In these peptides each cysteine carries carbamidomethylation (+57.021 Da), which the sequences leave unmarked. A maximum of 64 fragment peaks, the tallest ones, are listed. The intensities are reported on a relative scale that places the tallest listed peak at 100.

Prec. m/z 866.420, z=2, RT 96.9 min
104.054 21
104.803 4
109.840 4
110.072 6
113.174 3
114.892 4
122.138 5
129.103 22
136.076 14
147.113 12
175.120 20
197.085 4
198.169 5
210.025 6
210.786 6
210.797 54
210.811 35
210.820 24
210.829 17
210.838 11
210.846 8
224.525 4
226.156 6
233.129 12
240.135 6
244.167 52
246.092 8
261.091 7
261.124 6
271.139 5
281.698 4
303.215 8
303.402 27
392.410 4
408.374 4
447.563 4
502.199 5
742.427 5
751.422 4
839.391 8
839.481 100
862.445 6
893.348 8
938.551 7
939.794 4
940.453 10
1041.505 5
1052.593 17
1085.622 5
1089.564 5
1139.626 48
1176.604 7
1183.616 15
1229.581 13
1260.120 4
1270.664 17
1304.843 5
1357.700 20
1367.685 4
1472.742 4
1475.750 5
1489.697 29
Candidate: GGMESMSNVPYYLKR (99%)
Modified residues: none | Theoretical neutral mass: 1730.8120 Da | Explained intensity: 37% | Protein's organism: Drosophila melanogaster | Termini: one end was not made by the enzyme
Annotation:
| m/z | ion |
|---|---|
| 104.054 | immonium M |
| 136.076 | immonium Y |
| 175.120 | y1 |
| 246.092 | b3 |
| 303.215 | y2 |
| 742.427 | y5 |
| 839.481 | y6 |
| 893.348 | b9 |
| 938.551 | y7 |
| 1052.593 | y8 |
| 1139.626 | y9 |
| 1270.664 | y10 |
| 1357.700 | y11 |

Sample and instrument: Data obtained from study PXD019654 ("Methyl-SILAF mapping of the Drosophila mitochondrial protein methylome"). The sample analysed here came from Drosophila melanogaster. The protein sample was treated with trypsin for digestion. Method used for fragmentation: HCD.